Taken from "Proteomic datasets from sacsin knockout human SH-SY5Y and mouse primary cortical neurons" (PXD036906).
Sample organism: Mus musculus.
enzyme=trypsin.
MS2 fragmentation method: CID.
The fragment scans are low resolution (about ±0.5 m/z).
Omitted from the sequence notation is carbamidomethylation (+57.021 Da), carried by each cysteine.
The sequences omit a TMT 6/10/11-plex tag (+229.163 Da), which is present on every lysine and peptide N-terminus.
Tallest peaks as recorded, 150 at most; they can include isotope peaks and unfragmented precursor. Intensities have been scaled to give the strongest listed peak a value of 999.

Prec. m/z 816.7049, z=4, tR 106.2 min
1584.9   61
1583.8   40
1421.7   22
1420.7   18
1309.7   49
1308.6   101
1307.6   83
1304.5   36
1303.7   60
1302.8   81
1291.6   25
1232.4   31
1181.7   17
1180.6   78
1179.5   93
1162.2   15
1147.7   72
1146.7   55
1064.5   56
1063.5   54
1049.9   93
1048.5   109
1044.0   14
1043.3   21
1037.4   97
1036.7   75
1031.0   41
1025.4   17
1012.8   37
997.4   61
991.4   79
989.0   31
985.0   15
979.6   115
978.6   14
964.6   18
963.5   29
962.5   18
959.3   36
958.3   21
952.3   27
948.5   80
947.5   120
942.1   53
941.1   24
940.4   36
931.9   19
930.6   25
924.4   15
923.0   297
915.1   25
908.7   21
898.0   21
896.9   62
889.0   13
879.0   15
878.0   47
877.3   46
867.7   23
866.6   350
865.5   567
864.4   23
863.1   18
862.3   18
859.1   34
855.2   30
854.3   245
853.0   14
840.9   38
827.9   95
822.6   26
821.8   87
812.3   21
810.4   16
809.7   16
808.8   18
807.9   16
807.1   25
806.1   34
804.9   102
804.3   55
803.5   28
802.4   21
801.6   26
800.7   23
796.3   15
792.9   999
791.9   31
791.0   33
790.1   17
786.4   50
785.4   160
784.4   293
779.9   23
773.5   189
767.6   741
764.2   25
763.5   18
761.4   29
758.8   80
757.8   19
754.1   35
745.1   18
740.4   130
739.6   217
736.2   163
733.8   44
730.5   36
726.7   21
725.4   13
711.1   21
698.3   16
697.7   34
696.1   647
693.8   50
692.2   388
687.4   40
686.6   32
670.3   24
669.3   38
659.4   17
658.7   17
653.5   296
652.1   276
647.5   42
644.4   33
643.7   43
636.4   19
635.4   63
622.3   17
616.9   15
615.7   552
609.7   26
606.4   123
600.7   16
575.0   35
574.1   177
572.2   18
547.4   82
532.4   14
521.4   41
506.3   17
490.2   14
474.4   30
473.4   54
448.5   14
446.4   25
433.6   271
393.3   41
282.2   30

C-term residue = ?
Arginine (R).

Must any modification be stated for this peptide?
No reportable modification.

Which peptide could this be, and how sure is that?
YLEVQYKPQVHIQMTYPLQGLTR
Conf.: confident, 99%

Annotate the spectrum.
574.1 → y5
575.0 → y5 iso1
615.7 → b11(3+)
635.4 → b3
636.4 → b3 iso1
669.3 → y6-H2O
687.4 → y6
692.2 → b7(2+)
696.1 → b13(3+)
711.1 → y12(2+)
739.6 → b14(3+)
784.4 → y7
785.4 → y7 iso1
804.9 → b9(2+)
854.3 → b10(2+) or b17-NH3(3+)
947.5 → y8
948.5 → y8 iso1
1048.5 → y9
1179.5 → y10
1180.6 → y10 iso1
1307.6 → y11

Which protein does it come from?
Cell adhesion molecule 1 (Cadm1, Q8R5M8), residues 239 to 261.

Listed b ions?
b3, b7, b9, b11, b13 and b14.

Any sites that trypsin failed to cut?
No missed cleavages.